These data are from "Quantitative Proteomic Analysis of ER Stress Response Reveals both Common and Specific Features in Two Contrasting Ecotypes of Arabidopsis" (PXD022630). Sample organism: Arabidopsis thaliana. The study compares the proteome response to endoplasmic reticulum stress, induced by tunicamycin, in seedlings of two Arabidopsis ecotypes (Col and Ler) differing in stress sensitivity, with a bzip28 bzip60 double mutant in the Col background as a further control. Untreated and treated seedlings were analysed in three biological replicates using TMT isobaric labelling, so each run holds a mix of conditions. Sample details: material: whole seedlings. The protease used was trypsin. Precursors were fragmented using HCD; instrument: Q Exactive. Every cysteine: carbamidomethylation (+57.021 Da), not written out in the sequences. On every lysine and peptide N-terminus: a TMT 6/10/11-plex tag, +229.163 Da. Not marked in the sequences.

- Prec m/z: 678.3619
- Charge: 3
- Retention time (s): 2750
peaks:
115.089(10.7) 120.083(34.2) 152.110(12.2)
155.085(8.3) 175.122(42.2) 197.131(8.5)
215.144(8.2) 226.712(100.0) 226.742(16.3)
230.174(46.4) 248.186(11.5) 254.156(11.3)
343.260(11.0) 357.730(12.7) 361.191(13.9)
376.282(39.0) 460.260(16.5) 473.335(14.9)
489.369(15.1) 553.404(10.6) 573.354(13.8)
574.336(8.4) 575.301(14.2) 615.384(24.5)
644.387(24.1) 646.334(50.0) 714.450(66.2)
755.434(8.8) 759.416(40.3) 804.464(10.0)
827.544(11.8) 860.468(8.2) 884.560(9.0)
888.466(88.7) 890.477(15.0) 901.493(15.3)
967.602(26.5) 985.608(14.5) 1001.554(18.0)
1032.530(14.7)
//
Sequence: SEEALEIMEQAIVADR 0.99
Mods: only the fixed ones; Intensity explained: 45%; Bond coverage: 11 of 15
Fragment matches: 175.12 = y1 | 230.17 = intact tag | 361.19 = y3 | 460.26 = y4 | 573.35 = y5 | 575.30 = b3 | 644.39 = y6 | 646.33 = b4 | 755.43 = y7-NH3 | 759.42 = b5 | 860.47 = a6 | 888.47 = b6 | 901.49 = y8 | 1001.55 = b7 | 1032.53 = y9